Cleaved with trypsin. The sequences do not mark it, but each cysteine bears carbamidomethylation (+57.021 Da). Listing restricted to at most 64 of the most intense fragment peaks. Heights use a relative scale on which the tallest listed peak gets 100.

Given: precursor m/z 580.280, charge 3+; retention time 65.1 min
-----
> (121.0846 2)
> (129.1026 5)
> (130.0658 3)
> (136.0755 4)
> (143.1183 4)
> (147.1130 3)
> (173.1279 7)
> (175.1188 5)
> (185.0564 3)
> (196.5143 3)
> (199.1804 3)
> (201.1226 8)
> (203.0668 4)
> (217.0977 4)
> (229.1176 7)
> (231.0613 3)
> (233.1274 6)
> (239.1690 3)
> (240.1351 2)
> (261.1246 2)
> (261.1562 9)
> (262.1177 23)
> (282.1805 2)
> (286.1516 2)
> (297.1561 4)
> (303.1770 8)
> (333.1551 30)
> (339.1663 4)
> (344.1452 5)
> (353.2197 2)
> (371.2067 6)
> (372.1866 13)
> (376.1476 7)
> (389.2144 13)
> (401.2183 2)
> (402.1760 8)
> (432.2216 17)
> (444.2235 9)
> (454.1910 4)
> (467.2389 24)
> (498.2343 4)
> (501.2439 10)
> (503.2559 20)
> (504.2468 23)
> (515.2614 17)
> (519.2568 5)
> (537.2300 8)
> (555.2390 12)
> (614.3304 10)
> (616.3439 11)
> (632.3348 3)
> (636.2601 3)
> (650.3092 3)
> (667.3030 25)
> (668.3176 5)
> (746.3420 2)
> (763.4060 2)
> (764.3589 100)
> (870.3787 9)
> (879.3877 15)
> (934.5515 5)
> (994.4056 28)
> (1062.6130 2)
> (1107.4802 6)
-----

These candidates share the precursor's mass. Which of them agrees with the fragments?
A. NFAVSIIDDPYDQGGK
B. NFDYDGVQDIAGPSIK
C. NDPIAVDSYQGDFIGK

The peptide is NFAVSIIDDPYDQGGK (A). Matched ions (b and y): 14 for A, 2 for B and 2 for C.

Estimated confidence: almost certain
Annotation: 147.1130 [y1] | 261.1562 [y3] | 389.2144 [y4] | 504.2468 [y5] | 667.3030 [y6] | 764.3589 [y7] | 879.3877 [y8] | 994.4056 [y9] | 1107.4802 [y10] | 262.1177 [b2] | 333.1551 [b3] | 432.2216 [b4] | 519.2568 [b5] | 632.3348 [b6] | 129.1026 [y1-H2O] | 371.2067 [y4-H2O] | 372.1866 [y4-NH3] | 746.3420 [y7-H2O] | 501.2439 [b5-H2O] | 614.3304 [b6-H2O] | 173.1279 [internal-SI-CO] | 201.1226 [internal-SI] | 203.0668 [internal-DD-CO] | 229.1176 [internal-ID] | 231.0613 [internal-DD] | 233.1274 [internal-PY-CO] | 261.1246 [internal-PY] | 344.1452 [internal-IDD] | 376.1476 [internal-DPY] | 136.0755 [Imm-Y]